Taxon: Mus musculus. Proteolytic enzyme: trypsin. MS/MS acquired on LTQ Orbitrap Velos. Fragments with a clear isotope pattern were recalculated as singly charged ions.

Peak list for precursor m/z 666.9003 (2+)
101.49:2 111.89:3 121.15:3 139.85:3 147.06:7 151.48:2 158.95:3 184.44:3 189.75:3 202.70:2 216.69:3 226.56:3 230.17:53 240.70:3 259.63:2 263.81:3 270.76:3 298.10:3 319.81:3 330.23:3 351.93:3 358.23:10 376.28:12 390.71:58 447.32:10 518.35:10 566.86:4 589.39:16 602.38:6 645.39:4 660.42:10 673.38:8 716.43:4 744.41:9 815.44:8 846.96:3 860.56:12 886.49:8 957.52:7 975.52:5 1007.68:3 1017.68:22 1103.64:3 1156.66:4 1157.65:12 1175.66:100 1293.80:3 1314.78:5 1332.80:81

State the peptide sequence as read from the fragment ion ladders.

Precursor m/z 666.9003 at 2+ works out to 1331.786 Da neutral mass.

y series from the C-terminal end, starting value H2O + H+ (19.018):
y1 376.28: +357.26 = K(+229.16)
y2 447.32: +71.04 = A
y3 518.35: +71.03 = A
y4 589.39: +71.04 = A
y5 660.42: +71.03 = A
y6 1017.68: +357.26 = K(+229.16)
Gap from the last y ion to MH+: 315.11 = a mass that would fit E + W

b ions: N-terminus first, starting mass one proton (1.007):
b ion 673.38: +672.37 = residues not identified by this step
b ion 744.41: +71.03 = A
b ion 815.44: +71.03 = A
b ion 886.49: +71.05 = A
b ion 957.52: +71.03 = A
Beyond the last b ion, up to the whole peptide (MH+, less water): 357.26 = K(+229.16)

These steps get as far as (315.11 Da)K(+229.16)AAAAK(+229.16), leaving the gaps open.

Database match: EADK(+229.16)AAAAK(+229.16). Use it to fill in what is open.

- EAD: calculated 315.107, observed 315.11
Calculated mass 1331.781 Da; observed 1331.786 Da.

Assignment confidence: almost certain
Ions assigned:
376.28 y1
447.32 y2
518.35 y3
589.39 y4
660.42 y5
1017.68 y6
566.86 y7^2+
602.38 y8^2+
673.38 b4
744.41 b5
815.44 b6
886.49 b7
957.52 b8
1332.80 parent
230.17 cleaved tag